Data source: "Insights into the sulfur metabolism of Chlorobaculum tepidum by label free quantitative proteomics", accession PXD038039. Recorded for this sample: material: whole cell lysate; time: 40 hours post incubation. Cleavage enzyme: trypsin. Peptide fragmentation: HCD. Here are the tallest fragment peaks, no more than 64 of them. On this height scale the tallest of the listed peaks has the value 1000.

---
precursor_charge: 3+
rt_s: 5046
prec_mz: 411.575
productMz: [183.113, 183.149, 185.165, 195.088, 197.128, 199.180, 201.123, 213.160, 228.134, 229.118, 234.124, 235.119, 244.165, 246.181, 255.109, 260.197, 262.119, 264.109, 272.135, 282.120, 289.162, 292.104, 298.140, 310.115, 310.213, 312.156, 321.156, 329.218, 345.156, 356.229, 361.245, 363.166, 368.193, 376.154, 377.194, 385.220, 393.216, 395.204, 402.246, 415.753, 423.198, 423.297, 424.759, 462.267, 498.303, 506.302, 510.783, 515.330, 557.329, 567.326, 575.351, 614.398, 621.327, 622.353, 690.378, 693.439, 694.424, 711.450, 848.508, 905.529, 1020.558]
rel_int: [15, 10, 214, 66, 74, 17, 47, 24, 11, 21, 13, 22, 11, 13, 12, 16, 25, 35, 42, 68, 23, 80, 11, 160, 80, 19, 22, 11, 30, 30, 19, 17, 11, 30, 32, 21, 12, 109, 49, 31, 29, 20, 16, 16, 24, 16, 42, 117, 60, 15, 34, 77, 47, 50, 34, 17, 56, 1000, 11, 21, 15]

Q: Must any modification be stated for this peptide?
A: No, nothing to report.

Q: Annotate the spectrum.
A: a2 at 185.165; int(GH) at 195.088; int(PV) at 197.128; int(ID-CO) at 201.123; b2 at 213.160; int(LN) at 228.134; int(ID) at 229.118; int(HP) at 235.119; y2-NH3 at 272.135; y2 at 289.162; int(DGH) at 310.115; int(PVL) at 310.213; y6²⁺ at 356.229; y3-NH3 at 385.220; y3 at 402.246; int(IDGH) at 423.198; int(PVLL) at 423.297; y7²⁺ at 424.759; y4-NH3 at 498.303; y9²⁺ at 510.783; y4 at 515.330; y10²⁺ at 567.326; y5 at 614.398; y6-NH3 at 694.424; y6 at 711.450; y7 at 848.508; y8 at 905.529; y9 at 1020.558

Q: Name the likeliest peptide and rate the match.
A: VIDGHPVLLNR
Reliability: very high, 99%
Other possibilities: nothing close

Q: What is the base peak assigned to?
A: The peak at m/z 711.450 belongs to y6, i.e. the last 6 residues (PVLLNR), charge 1+.

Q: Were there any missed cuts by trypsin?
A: Count: 0.

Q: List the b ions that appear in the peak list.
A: b2.